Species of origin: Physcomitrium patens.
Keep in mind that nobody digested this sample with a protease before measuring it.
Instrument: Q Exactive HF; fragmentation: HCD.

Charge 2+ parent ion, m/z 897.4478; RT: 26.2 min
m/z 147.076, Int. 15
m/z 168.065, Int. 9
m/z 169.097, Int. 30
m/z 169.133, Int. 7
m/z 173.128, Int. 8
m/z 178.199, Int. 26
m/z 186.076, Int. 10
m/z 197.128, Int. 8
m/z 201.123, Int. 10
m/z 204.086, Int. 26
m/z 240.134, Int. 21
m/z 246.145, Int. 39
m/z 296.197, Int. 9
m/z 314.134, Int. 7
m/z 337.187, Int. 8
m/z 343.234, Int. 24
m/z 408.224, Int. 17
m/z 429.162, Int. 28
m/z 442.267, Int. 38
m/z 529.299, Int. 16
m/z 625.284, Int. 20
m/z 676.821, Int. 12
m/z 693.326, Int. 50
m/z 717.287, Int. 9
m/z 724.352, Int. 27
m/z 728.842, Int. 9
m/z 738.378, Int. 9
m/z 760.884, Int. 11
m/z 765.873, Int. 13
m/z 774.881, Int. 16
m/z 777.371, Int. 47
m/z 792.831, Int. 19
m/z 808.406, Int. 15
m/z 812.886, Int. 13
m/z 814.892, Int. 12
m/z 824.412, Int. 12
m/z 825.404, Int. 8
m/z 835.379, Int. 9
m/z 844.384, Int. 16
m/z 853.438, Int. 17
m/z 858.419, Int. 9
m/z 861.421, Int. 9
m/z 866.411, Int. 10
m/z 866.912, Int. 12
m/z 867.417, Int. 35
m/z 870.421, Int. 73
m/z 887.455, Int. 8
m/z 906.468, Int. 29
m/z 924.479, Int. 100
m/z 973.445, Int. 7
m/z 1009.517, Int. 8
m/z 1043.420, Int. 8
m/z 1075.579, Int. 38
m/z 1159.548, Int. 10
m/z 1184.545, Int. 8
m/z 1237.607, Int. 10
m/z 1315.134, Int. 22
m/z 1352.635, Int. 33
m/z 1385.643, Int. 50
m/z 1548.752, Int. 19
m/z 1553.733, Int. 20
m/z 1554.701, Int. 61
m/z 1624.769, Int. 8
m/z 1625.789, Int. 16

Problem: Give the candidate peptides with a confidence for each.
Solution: APPTDKQSVPTDDPVVQ
Conf.: secure
Also possible: nothing close

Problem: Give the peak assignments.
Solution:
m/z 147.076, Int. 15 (y1+)
m/z 168.065, Int. 9 (?)
m/z 169.097, Int. 30 (b2+)
m/z 169.133, Int. 7 (?)
m/z 173.128, Int. 8 (?)
m/z 178.199, Int. 26 (?)
m/z 186.076, Int. 10 (?)
m/z 197.128, Int. 8 (?)
m/z 201.123, Int. 10 (?)
m/z 204.086, Int. 26 (?)
m/z 240.134, Int. 21 (?)
m/z 246.145, Int. 39 (y2+)
m/z 296.197, Int. 9 (internal-PVV)
m/z 314.134, Int. 7 (internal-PTD)
m/z 337.187, Int. 8 (?)
m/z 343.234, Int. 24 (?)
m/z 408.224, Int. 17 (?)
m/z 429.162, Int. 28 (internal-PTDD)
m/z 442.267, Int. 38 (y4+)
m/z 529.299, Int. 16 (?)
m/z 625.284, Int. 20 (internal-PTDDPV)
m/z 676.821, Int. 12 (b13++)
m/z 693.326, Int. 50 (?)
m/z 717.287, Int. 9 (?)
m/z 724.352, Int. 27 (?)
m/z 728.842, Int. 9 (?)
m/z 738.378, Int. 9 (b7+)
m/z 760.884, Int. 11 (?)
m/z 765.873, Int. 13 (b15-H2O++)
m/z 774.881, Int. 16 (b15++)
m/z 777.371, Int. 47 (?)
m/z 792.831, Int. 19 (?)
m/z 808.406, Int. 15 (?)
m/z 812.886, Int. 13 (?)
m/z 814.892, Int. 12 (?)
m/z 824.412, Int. 12 (b16++)
m/z 825.404, Int. 8 (b8+)
m/z 835.379, Int. 9 (?)
m/z 844.384, Int. 16 (?)
m/z 853.438, Int. 17 (?)
m/z 858.419, Int. 9 (?)
m/z 861.421, Int. 9 (?)
m/z 866.411, Int. 10 (?)
m/z 866.912, Int. 12 (?)
m/z 867.417, Int. 35 (?)
m/z 870.421, Int. 73 (y8+)
m/z 887.455, Int. 8 (?)
m/z 906.468, Int. 29 (b9-H2O+)
m/z 924.479, Int. 100 (b9+)
m/z 973.445, Int. 7 (?)
m/z 1009.517, Int. 8 (?)
m/z 1043.420, Int. 8 (?)
m/z 1075.579, Int. 38 (?)
m/z 1159.548, Int. 10 (?)
m/z 1184.545, Int. 8 (?)
m/z 1237.607, Int. 10 (b12+)
m/z 1315.134, Int. 22 (?)
m/z 1352.635, Int. 33 (b13+)
m/z 1385.643, Int. 50 (?)
m/z 1548.752, Int. 19 (b15+)
m/z 1553.733, Int. 20 (?)
m/z 1554.701, Int. 61 (?)
m/z 1624.769, Int. 8 (?)
m/z 1625.789, Int. 16 (y15+)
Looks chimeric with: APAPAPESVDDEEAAPVK [z=2] - b3+ 240.134, b4+ 337.187, y3+ 343.234, b5+ 408.224, y8+ 858.419, y9+ 973.445, y11+ 1159.548, y13+ 1385.643, y15+ 1553.733, y16+ 1624.769